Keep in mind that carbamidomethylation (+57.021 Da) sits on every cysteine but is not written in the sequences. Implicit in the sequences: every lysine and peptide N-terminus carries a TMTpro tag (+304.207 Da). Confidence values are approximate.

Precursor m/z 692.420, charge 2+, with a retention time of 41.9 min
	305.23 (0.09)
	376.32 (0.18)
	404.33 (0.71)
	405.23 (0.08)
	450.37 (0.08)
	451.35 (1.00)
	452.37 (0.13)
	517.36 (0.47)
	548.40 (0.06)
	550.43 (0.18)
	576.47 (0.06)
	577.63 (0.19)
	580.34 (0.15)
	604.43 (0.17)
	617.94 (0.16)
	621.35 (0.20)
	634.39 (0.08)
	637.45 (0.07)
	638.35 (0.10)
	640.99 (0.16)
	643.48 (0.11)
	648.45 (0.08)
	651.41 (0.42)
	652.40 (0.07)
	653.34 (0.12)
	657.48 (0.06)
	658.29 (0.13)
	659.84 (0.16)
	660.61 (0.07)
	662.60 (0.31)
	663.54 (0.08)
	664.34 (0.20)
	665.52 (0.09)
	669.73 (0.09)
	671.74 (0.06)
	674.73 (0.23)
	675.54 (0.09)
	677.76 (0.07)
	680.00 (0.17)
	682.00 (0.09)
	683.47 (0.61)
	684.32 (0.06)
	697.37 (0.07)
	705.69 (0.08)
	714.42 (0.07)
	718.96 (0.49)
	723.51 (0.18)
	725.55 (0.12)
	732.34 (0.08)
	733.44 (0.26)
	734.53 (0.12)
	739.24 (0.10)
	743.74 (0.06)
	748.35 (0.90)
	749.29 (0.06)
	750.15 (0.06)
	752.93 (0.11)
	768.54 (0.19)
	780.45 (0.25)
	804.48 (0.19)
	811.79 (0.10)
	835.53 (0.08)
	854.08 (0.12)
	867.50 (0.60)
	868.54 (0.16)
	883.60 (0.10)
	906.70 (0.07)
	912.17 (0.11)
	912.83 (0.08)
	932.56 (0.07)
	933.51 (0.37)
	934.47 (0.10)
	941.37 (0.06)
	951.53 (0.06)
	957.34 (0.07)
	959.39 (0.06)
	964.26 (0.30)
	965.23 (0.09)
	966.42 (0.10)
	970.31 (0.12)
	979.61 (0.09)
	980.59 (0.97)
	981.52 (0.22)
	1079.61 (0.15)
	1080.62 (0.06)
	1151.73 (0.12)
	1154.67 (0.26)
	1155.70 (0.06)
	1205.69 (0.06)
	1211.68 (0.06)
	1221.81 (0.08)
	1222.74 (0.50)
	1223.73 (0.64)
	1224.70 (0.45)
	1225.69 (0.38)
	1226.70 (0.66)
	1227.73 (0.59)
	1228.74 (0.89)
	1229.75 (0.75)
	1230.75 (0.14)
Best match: VISEAEK
How sure: firm
PTMs: only the fixed ones | Formula: C49[13C]14H108N10[15N]4O19 | Monoisotopic mass: 1382.8266 Da | Matched intensity: 35% | Cleavages seen: 6 of 6 | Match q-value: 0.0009 | Species: Homo sapiens
Assigned peaks: a1+ 376.32, b1+ 404.33, b1+ isotope 405.23, y1+ 451.35, y1+ isotope 452.37, b2+ 517.36, a3+ 576.47, y2+ 580.34, b3+ 604.43, y3-NH3+ 634.39, y3+ 651.41, y3+ isotope 652.40, p-H2O++ 683.47, b4+ 733.44, b4+ isotope 734.53, y4+ 780.45, b5+ 804.48, y5+ 867.50, y5+ isotope 868.54, b6+ 933.51, b6+ isotope 934.47, y6+ 980.59, y6+ isotope 981.52

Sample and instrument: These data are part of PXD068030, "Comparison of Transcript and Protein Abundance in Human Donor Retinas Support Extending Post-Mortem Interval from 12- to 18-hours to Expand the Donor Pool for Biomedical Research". The sample derives from Homo sapiens. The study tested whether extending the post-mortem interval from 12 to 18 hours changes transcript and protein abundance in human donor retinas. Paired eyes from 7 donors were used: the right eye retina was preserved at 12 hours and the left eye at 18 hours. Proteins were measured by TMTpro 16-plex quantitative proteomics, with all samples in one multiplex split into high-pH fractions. Sample conditions: material: retina (macular punch inferior to fovea); mixed in multiplex: post-mortem interval 12 h and 18 h, 7 donors; fraction: high pH fraction 26% acetonitrile. The protease here was trypsin. Setup: Orbitrap Eclipse, CID. Low-resolution MS/MS; allow 0.5 m/z on fragment masses.